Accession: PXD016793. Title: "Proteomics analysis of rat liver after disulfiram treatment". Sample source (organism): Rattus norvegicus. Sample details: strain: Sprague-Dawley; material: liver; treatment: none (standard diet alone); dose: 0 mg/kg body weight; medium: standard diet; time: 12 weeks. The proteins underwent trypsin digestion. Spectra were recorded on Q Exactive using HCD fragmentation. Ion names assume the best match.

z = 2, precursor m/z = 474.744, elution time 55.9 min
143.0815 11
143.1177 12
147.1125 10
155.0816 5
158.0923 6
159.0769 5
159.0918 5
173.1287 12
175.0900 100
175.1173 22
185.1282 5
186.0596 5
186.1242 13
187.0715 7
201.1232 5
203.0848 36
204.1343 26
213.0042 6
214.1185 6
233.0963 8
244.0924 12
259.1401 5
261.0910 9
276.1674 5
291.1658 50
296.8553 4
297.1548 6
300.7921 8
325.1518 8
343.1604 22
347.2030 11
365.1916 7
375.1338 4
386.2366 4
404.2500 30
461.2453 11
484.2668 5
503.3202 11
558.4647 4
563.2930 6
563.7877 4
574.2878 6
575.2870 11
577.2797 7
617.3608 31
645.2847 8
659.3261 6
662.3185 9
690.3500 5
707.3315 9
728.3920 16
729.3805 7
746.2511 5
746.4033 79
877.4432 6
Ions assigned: 147.11 y_1, 173.13 internal LS-CO, 175.09 a_2, 186.12 y_2-H2O, 201.12 internal LS, 203.08 b_2, 204.13 y_2, 214.12 internal NV, 233.10 internal ME-CO, 244.09 internal EN, 261.09 internal ME, 291.17 y_3, 325.15 internal ENV-H2O, 343.16 internal ENV, 365.19 y_7-NH3^2+, 375.13 internal MEN, 386.24 y_4-H2O, 404.25 y_4, 503.32 y_5, 617.36 y_6, 728.39 y_7-H2O, 729.38 y_7-NH3, 746.40 y_7, 877.44 y_8
Peptide call: AMENVLSGK
Chance of being right: 0.99
Close rivals: n/a
Mods: none | Formula: C39H69N11O14S | Intensity explained: 70% | Bonds covered: 8 of 8 | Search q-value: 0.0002 | Source protein: NADH dehydrogenase [ubiquinone] 1 alpha subcomplex subunit 2 (Ndufa2, D3ZS58) | Protein positions: 89-97 | Taxon: Rattus norvegicus | Neutral mass: 947.473 Da